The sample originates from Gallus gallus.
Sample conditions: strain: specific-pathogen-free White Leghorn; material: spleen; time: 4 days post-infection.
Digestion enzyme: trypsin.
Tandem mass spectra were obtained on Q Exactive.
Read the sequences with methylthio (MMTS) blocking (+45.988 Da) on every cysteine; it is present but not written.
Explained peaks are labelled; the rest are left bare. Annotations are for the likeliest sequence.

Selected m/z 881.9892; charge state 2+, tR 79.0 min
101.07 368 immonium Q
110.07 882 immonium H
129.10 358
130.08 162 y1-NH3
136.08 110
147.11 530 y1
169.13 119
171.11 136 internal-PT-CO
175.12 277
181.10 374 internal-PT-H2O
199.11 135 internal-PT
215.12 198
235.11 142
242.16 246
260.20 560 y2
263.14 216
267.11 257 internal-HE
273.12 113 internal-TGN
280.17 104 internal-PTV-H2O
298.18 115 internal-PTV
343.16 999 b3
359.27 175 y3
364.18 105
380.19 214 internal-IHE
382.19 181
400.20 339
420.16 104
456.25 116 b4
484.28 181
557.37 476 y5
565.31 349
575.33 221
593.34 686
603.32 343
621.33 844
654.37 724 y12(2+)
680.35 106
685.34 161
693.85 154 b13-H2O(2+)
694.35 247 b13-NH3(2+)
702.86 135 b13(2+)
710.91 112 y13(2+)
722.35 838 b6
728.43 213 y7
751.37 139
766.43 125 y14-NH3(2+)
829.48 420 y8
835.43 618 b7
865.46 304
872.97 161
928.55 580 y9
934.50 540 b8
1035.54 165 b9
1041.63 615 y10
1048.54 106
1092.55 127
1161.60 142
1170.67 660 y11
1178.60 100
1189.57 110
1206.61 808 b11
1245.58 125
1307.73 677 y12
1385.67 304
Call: VDQIHEIVTGNPTVIK
Confidence: high
Modifications: none; Monoisotopic mass: 1761.9625 Da; Matched intensity: 66%; Bonds covered: 11 of 15; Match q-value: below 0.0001; Species: Gallus gallus